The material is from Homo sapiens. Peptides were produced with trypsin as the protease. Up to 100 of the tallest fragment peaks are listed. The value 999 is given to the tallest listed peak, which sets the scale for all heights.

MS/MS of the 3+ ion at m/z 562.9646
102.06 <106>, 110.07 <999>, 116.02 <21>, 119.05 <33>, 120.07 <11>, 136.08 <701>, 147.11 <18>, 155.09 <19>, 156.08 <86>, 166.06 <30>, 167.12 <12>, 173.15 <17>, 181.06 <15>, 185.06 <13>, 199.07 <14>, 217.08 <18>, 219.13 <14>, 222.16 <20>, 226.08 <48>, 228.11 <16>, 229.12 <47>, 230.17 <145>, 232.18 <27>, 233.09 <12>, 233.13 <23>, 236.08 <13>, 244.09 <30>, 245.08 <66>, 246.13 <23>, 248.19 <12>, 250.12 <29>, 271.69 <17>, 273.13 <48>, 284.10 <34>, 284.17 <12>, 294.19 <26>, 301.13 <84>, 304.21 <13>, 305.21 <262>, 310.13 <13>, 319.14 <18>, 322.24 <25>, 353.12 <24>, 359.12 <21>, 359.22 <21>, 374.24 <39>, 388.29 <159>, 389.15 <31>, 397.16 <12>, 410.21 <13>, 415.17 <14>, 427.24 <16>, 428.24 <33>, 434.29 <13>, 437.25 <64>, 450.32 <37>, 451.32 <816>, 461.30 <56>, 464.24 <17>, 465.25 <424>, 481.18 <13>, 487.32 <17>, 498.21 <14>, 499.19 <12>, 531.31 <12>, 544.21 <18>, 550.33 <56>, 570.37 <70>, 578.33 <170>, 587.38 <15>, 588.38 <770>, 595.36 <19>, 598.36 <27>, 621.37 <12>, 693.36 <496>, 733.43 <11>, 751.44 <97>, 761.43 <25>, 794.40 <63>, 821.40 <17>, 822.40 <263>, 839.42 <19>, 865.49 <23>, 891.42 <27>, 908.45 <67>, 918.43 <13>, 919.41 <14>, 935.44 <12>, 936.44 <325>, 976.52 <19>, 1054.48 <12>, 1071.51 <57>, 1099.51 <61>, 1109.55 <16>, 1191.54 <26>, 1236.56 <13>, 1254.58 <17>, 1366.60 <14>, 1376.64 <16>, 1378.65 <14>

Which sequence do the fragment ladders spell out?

The neutral mass calculated from the precursor m/z 562.9646 and charge 3+ is 1685.872 Da.

y-ion ladder, read starting at the C-terminus, from H2O plus a proton (19.018):
y1 451.32: +432.30 = K(+304.21)
y2 588.38: +137.06 = H
y3 751.44: +163.06 = Y
y4 865.49: +114.05 = N
y6 1109.55: +244.06 = maybe D + E; order not shown
Step from the last y ion to MH+: 577.33 = maybe C(+57.02) + L/I, or S + W, after taking off the terminal +304.21; order not shown

b ions, from the N-terminus, starting at a proton (1.007):
b1 465.25: +464.24 = C(+57.02) with the terminal +304.21
b2 578.33: +113.08 = L/I
b3 693.36: +115.03 = D
b4 822.40: +129.04 = E
b5 936.44: +114.04 = N
b6 1099.51: +163.07 = Y
b7 1236.56: +137.05 = H
Taking water and the last b ion from MH+ leaves 432.31 = K(+304.21)

We match the spectrum to [TMTpro]-C[Carbamidomethyl]LDENYHK[TMTpro], calculated mass 1685.869 Da. Note that the steps do not separate L from I.

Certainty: confident
Peak identities: imm E (102.06) | imm H (110.07) | imm Y (136.08) | DE-CO internal (217.08) | EN-H2O internal (226.08) | LD internal (229.12) | EN internal (244.09) | DE internal (245.08) | YH-CO internal (273.13) | YH internal (301.13) | whole tag (305.21) | DEN internal (359.12) | NYH internal (415.17) | y1-NH3 (434.29) | a1 (437.25) | y1 (451.32) | b1 (465.25) | ENYH internal (544.21) | a2 (550.33) | y2-H2O (570.37) | b2 (578.33) | y2 (588.38) | b3 (693.36) | y3-H2O (733.43) | y3 (751.44) | a4 (794.40) | b4 (822.40) | y4 (865.49) | a5 (908.45) | b5-H2O (918.43) | b5-NH3 (919.41) | b5 (936.44) | y5-H2O (976.52) | a6 (1071.51) | b6 (1099.51) | y6 (1109.55) | b7 (1236.56)